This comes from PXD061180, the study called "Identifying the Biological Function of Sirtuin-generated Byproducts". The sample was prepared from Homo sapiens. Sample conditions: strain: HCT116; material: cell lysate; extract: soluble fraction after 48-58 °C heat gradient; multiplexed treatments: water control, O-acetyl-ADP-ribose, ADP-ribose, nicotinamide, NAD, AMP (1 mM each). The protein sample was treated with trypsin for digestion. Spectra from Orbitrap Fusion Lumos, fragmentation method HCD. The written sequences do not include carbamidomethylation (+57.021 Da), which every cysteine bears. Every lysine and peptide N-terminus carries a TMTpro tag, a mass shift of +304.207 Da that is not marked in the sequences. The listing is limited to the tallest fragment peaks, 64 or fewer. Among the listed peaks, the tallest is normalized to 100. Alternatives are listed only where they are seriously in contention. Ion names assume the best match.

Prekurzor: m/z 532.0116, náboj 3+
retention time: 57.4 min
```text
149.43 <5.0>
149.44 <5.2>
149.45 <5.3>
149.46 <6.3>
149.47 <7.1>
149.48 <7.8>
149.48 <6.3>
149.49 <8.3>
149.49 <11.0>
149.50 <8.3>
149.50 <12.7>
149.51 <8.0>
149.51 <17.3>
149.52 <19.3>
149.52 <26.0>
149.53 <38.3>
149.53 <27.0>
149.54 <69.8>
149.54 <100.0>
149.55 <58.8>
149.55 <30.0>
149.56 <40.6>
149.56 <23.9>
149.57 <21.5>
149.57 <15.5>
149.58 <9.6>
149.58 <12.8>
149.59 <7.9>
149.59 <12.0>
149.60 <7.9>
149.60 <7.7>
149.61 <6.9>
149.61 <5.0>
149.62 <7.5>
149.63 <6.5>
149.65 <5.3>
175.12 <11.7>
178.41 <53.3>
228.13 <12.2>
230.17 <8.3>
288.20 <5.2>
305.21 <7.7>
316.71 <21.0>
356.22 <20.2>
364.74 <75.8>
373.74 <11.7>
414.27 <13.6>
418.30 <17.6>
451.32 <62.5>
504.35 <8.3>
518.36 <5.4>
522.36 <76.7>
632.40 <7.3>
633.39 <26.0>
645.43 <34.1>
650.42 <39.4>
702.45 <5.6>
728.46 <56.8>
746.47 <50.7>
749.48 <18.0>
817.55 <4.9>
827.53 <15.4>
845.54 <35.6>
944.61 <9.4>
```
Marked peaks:
451.32: y1
522.36: y2
650.42: y3
749.48: y4
418.30: b1
645.43: b3
746.47: b4
845.54: b5
944.61: b6
632.40: y3-H2O
633.39: y3-NH3
728.46: b4-H2O
827.53: b5-H2O
504.35: a2
817.55: a5
305.21: tag ion
Putative peptide: LNITVVQAK (0.99)
PTMs: only the fixed ones
Elemental formula: C60[13C]14H130N14[15N]4O19
Calculated mass: 1593.0111 Da
Precursor mass error: +1.2 ppm
Intensity explained: 34%
Cleavages seen: 7 of 8
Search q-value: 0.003
Protein match: Toll-interacting protein (TOLLIP, Q9H0E2)
Stretches of unproven order: N2-I3